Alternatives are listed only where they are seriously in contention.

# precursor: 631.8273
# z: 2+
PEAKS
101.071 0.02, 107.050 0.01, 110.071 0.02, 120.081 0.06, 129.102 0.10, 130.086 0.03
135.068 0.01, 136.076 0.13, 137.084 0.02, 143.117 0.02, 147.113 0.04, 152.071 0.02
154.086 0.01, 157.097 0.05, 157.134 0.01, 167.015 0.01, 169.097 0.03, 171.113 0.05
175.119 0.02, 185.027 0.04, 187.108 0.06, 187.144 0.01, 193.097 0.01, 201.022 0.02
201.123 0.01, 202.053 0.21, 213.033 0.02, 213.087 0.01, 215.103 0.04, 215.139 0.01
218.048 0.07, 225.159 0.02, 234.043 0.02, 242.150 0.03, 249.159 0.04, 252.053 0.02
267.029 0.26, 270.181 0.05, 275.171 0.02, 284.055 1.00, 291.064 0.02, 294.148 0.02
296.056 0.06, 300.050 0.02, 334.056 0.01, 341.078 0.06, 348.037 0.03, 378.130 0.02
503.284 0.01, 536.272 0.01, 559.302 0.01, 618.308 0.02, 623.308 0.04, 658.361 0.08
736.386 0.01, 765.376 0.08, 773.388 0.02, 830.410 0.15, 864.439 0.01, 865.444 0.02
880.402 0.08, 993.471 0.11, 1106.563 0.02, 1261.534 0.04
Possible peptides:
1. GVLYGDGQNLAR, very high, 99%
Theoretical neutral mass: 1261.6415 Da; Precursor mass error: -1.1 ppm; Explained intensity: 22%; Protein: Cytosol aminopeptidase (lap3, A2BIC6); Location: 187-198; Measured neutral mass: 1261.640 Da; Stretches of unproven order: G1-V2, G7-A11
What each peak is: 101.071 -> Imm-Q; 129.102 -> a2; 136.076 -> Imm-Y; 157.097 -> b2; 175.119 -> y1; 270.181 -> b3; 623.308 -> prec-NH3^2+; 658.361 -> y6; 773.388 -> y7; 830.410 -> y8; 993.471 -> y9; 1106.563 -> y10

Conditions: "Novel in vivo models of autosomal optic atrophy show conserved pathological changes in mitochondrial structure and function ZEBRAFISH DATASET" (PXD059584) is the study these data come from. Sample organism: Danio rerio. The sample: material: larval heads. The proteins underwent trypsin digestion. The peptides were measured on Q Exactive. Fragments with a clear isotope pattern were recalculated as singly charged ions.